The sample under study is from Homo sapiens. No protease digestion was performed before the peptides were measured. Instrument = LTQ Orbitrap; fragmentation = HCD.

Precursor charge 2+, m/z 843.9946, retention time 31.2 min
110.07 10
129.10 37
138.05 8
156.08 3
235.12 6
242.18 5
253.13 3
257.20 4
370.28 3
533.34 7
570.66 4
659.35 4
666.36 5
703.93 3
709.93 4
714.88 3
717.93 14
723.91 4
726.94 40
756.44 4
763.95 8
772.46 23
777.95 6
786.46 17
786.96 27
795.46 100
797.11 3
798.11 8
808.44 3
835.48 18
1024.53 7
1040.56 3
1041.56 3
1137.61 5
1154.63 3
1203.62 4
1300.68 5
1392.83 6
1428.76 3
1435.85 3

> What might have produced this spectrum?
LKKYLYEIARRHP (confidence 99%)

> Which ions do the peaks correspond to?
110.07: immonium H; 235.12: y2-H2O; 242.18: b2; 253.13: y2; 370.28: b3; 533.34: b4; 659.35: y10 2+; 714.88: y11-NH3 2+; 717.93: b11 2+; 777.95: b12-NH3 2+; 786.46: b12 2+; 786.96: b12 2+ 13C; 835.48: prec-NH3 2+; 1024.53: y8-NH3; 1041.56: y8; 1137.61: y9-NH3; 1154.63: y9; 1300.68: y10-NH3; 1428.76: y11-NH3

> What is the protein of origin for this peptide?
Albumin (ALB, P02768), residues 159 to 171.

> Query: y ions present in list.
y2, y8, y9 and y10.

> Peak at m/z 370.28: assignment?
The signal at m/z 370.28 corresponds to b3, namely the first 3 residues (LKK), charge 1+.